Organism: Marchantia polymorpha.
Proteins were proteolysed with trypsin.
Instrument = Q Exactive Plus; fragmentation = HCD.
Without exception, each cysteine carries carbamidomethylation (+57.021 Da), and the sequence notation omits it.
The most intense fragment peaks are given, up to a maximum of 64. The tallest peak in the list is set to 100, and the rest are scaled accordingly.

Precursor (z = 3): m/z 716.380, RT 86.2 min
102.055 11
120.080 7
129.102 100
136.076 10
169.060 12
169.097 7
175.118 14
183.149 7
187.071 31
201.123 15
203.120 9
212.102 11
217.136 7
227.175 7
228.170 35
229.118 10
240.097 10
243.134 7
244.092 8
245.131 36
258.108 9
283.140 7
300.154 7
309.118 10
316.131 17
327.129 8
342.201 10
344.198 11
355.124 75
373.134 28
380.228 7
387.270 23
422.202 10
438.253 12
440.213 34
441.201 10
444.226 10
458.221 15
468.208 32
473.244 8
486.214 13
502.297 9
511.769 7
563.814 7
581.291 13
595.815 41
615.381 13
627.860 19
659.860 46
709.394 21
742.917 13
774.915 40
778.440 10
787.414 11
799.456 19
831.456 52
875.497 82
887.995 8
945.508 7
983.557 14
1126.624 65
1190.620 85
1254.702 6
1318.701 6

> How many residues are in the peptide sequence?
A total of 19 residues.

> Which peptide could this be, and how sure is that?
EGADILMVKPAM(ox)PYLDVIR (near certain)

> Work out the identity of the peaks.
102.055	a1
136.076	imm Y
169.060	b2-H2O
169.097	internal PA
175.118	y1
187.071	b2
201.123	internal DI-CO
217.136	internal LM-CO
227.175	internal IL
228.170	internal VK
229.118	internal DI
240.097	b3-H2O
244.092	internal GAD
245.131	internal LM
258.108	b3
300.154	internal ADI
316.131	internal PAM(ox)
342.201	internal DIL
344.198	internal LMV
355.124	b4-H2O
373.134	b4
387.270	y3
438.253	y7²⁺
444.226	internal KPAM(ox)
458.221	a5
468.208	b5-H2O
473.244	internal DILM
486.214	b5
502.297	y4
511.769	y8²⁺
563.814	y10-CH4SO²⁺
581.291	b6-H2O
595.815	y10²⁺
615.381	y5
627.860	y11-CH4SO²⁺
659.860	y11²⁺
709.394	y12²⁺
742.917	y13-CH4SO²⁺
774.915	y13²⁺
778.440	y6
799.456	y14-CH4SO²⁺
831.456	y14²⁺
875.497	y7
887.995	y15²⁺
945.508	y16²⁺
1126.624	y10-CH4SO
1190.620	y10